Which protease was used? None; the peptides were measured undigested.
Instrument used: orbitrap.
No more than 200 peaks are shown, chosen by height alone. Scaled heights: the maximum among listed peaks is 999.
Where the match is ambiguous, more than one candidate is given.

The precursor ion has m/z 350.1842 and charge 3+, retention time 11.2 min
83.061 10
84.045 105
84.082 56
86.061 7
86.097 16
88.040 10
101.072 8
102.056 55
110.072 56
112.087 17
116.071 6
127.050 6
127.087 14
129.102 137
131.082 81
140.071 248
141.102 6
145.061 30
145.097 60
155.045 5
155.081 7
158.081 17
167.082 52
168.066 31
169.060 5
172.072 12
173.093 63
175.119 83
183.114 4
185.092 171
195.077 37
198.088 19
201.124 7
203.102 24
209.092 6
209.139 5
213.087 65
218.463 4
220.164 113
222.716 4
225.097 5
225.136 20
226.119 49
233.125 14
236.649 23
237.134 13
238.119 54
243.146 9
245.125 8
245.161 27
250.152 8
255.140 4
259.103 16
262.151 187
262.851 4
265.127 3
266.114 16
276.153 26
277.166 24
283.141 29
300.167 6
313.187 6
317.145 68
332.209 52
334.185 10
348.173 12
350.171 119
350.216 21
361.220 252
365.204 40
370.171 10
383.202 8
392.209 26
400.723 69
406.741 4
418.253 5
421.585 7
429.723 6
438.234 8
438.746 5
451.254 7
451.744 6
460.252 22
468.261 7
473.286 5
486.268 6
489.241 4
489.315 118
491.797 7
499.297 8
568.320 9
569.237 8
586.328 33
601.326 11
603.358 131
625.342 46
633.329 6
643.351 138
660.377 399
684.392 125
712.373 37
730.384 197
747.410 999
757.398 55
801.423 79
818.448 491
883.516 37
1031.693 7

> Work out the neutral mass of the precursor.
1047.531 Da, where the mass equals 3 times (m/z − 1.00728).

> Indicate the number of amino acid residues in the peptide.
Its length is 10 residues.

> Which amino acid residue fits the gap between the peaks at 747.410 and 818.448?
That is a gap of 71.038, so it matches alanine (A) (residue mass 71.037).

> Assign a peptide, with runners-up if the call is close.
1) ETASGNKVSR: 99%

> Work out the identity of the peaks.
[(84.045, "E-H2O immonium"), (84.082, "K-NH3 immonium"), (102.056, "a1"), (112.087, "R-NH3 immonium"), (127.050, "internal SG-H2O"), (145.061, "internal SG"), (145.097, "internal TA-CO"), (155.081, "internal TA-H2O"), (172.072, "internal GN"), (173.093, "internal TA"), (175.119, "y1"), (203.102, "a2"), (213.087, "b2-H2O"), (236.649, "y4-NH3 2+"), (243.146, "internal NK"), (245.125, "y2-NH3"), (245.161, "y4 2+"), (259.103, "internal SGN"), (262.151, "y2"), (300.167, "internal GNK"), (317.145, "internal TASG"), (361.220, "y3"), (365.204, "y7-H2O 2+"), (400.723, "y8-H2O 2+"), (451.744, "y9-NH3 2+"), (460.252, "y9 2+"), (489.315, "y4"), (586.328, "y5-NH3"), (603.358, "y5"), (643.351, "y6-NH3"), (660.377, "y6"), (730.384, "y7-NH3"), (747.410, "y7"), (801.423, "y8-NH3"), (818.448, "y8")]

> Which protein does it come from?
Dynactin subunit 5 (DCTN5, Q9BTE1), residues 15 to 24.

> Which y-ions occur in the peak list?
y1, y2, y3, y4, y5, y6, y7, y8 and y9.